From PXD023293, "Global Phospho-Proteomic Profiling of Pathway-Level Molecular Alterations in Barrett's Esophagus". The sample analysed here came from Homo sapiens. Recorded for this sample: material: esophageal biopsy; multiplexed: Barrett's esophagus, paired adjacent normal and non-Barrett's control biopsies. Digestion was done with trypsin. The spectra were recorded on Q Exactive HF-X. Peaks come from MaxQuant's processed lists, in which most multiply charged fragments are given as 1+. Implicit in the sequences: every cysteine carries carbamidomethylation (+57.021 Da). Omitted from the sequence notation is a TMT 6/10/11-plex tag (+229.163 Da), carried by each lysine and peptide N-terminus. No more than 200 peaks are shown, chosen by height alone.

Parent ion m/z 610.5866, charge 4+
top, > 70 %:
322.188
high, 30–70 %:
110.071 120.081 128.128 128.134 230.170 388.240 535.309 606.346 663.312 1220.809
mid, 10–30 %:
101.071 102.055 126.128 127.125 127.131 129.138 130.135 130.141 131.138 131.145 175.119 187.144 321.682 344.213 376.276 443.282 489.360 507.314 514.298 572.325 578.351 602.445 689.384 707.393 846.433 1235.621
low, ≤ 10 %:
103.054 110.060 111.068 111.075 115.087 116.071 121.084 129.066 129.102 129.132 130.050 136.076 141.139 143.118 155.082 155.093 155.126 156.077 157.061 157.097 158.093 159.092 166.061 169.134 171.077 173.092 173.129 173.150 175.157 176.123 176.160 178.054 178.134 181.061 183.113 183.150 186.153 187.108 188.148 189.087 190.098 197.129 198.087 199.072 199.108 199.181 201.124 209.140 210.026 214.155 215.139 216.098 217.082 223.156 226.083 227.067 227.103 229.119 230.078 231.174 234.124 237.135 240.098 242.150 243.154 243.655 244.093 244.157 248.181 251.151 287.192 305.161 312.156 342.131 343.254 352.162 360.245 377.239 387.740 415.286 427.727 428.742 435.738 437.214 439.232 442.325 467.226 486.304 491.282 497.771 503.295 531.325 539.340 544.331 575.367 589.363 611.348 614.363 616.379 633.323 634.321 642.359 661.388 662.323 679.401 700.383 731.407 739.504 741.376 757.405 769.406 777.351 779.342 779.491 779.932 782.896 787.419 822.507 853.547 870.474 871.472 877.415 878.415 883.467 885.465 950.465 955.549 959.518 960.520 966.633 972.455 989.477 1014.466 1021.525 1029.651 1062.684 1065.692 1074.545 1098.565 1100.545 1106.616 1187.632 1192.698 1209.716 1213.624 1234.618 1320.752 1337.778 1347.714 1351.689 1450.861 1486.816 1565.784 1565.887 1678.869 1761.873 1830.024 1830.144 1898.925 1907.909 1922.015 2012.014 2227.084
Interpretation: NVEQSSDLQDQLNHLLK
Confidence in the match: secure, 99%
Close rivals: none found
Bonds covered: 15 of 16
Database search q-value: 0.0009
Precursor neutral mass: 2438.317 Da
Residues the ladder does not order: D10-Q11
Peak annotations:
101.071	imm Q
102.055	imm E
110.071	imm H
111.075	imm H M+1
126.128	reporter ion
127.125	reporter ion
127.131	reporter ion
128.128	reporter ion
128.134	reporter ion
129.132	reporter ion
129.138	reporter ion
130.135	reporter ion
130.141	reporter ion
131.138	reporter ion
131.145	reporter ion
230.170	cleaved tag
231.174	cleaved tag M+1
344.213	b(1)
376.276	y(1)
415.286	a(2)
443.282	b(2)
489.360	y(2)
539.340	y(7)-NH3^2+
544.331	a(3)
572.325	b(3)
602.445	y(3)
700.383	b(4)
739.504	y(4)
769.406	b(5)-H2O
787.419	b(5)
853.547	y(5)
870.474	y(13)^2+
966.633	y(6)
972.455	b(7)-NH3
989.477	b(7)
1192.698	y(8)-NH3
1209.716	y(8)
1320.752	y(9)-NH3
1337.778	y(9)
1450.861	y(10)
1565.887	y(11)